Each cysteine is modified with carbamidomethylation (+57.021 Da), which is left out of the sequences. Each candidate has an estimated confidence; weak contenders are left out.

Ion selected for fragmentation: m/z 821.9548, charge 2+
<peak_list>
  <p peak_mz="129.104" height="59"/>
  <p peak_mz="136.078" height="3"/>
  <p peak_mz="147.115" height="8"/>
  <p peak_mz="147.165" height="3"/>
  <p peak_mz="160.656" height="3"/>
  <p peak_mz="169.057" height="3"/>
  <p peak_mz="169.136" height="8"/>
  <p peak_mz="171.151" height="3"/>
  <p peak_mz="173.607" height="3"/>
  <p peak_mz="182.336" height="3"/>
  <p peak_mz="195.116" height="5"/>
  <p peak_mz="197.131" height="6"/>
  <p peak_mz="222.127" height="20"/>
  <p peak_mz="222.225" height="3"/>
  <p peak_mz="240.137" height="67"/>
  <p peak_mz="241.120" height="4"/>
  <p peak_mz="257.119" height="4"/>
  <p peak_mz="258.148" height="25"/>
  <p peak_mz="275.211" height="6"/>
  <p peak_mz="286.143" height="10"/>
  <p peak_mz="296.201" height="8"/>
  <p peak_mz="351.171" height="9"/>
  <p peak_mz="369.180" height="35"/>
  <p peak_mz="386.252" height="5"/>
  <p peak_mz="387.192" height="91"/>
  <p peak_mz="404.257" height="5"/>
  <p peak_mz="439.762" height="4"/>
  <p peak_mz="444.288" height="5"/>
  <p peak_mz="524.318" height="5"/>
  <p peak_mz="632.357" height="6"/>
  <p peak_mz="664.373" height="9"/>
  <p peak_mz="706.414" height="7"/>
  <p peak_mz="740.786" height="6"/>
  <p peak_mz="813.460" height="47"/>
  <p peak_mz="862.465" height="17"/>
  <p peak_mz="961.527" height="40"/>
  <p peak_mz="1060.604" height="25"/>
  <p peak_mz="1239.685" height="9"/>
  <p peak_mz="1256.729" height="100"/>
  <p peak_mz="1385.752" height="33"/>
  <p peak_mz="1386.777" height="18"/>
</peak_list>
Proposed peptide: EKEPVVVETVEEKK
Reliability: very strong, 99%
Modifications: none
Formula: C72H123N17O26
Cleavages seen: 8 of 13
Observed mass: 1641.895 Da
Fragment matches:
y1: 147.115
y2: 275.211
y3: 404.257
y7: 862.465
y8: 961.527
y9: 1060.604
y11: 1256.729
y12: 1385.752
b2: 258.148
b3: 387.192
y1-H2O: 129.104
y3-H2O: 386.252
y11-NH3: 1239.685
b2-H2O: 240.137
b2-NH3: 241.120
b3-H2O: 369.180
b6-H2O: 664.373
internal PV-CO: 169.136
internal PV: 197.131
internal PVV: 296.201
internal PVVVE: 524.318

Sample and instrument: Derived from Homo sapiens. Digestion protease: trypsin. Method used for fragmentation: HCD.